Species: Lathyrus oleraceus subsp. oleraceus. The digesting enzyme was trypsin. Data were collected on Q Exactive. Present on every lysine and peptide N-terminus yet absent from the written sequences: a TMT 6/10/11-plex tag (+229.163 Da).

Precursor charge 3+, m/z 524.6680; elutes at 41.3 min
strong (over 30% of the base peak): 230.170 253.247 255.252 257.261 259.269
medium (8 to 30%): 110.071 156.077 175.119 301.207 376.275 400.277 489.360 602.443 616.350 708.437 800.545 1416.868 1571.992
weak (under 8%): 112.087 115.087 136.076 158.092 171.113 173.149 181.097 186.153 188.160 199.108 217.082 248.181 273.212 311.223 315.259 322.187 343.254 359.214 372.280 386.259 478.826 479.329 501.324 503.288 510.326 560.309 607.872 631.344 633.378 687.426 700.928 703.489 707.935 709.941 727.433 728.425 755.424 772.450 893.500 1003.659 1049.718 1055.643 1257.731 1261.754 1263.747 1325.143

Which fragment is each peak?
376.275 -> y1, 489.360 -> y2, 602.443 -> y3, 703.489 -> y4, 800.545 -> y5, 478.826 -> y6(2+), 301.207 -> b1, 400.277 -> b2, 501.324 -> b3, 616.350 -> b4, 772.450 -> b5, 755.424 -> b5-NH3, 273.212 -> a1, 372.280 -> a2, 1571.992 -> p, 112.087 -> Imm-R-NH3, 230.170 -> cleaved tag

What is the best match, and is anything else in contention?
AVTDRPTLIK
Estimated probability: 99%
Other candidates: nothing close

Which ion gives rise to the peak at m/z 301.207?
At m/z 301.207: b1, corresponding to the first residue (A), charge 1+.

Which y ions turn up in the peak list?
y1, y2, y3, y4, y5 and y6.

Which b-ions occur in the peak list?
b1, b2, b3, b4 and b5.

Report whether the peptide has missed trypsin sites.
No.